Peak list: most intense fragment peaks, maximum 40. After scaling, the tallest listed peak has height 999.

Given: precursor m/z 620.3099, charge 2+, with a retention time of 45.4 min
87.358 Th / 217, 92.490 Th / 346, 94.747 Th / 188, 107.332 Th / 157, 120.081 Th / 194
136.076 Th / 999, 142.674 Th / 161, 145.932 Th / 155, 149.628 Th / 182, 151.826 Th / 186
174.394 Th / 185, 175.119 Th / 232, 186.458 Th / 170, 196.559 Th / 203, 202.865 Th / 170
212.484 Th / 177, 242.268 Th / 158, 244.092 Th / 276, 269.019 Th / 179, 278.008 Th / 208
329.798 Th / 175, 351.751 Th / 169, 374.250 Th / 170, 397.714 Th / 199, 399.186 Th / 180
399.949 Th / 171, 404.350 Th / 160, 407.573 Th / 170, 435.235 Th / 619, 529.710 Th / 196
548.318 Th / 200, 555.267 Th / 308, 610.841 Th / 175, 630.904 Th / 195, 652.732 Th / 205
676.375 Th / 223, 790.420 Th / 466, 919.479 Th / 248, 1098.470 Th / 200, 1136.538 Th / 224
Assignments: 175.119 = y1 | 435.235 = y3 | 548.318 = y4 | 676.375 = y5 | 790.420 = y6 | 136.076 = immonium Y
Ranking:
* TGYQNQLPYR	99%
Modifications: none | Molecular formula: C55H82N16O17 | Calculated monoisotopic mass: 1238.6044 Da | Error: +0.7 ppm | Bond coverage: 5 of 9 | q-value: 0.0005 | Species: Sparus aurata | Stretches of unproven order: T1-Q4, P8-Y9

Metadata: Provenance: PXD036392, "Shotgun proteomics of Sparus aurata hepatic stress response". Sample organism: Sparus aurata. Sample details: material: liver; trial: net handling; time: 45 days. The proteins had been digested by trypsin. Spectra were acquired on Q Exactive.